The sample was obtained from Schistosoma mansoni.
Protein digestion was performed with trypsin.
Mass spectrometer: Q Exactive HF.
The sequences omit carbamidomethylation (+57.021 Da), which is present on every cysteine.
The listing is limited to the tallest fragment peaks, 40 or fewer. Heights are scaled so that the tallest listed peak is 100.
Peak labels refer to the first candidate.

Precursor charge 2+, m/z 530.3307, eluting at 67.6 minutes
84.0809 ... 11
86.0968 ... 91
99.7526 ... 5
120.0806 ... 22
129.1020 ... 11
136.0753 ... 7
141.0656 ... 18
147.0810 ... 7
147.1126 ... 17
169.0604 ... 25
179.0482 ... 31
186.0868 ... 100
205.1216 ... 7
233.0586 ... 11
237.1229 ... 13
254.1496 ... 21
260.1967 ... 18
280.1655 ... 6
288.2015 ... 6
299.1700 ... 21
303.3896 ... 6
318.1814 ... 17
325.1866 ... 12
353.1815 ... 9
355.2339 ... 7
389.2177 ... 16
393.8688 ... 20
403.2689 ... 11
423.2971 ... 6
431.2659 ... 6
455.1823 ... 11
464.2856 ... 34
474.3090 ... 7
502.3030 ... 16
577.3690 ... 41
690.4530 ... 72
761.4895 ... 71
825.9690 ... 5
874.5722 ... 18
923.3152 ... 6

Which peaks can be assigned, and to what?
147.1126 → y1
260.1967 → y2
464.2856 → y4
577.3690 → y5
690.4530 → y6
761.4895 → y7
874.5722 → y8
186.0868 → b2
299.1700 → b3
129.1020 → y1-H2O
169.0604 → b2-NH3
353.1815 → b4-NH3
318.1814 → LGF internal
355.2339 → AILG internal
431.2659 → ILGF internal
84.0809 → imm(K-NH3)
86.0968 → imm(L/I)
120.0806 → imm(F)

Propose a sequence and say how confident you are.
ANIAILGFIK, firm

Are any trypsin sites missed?
Missed sites: 0.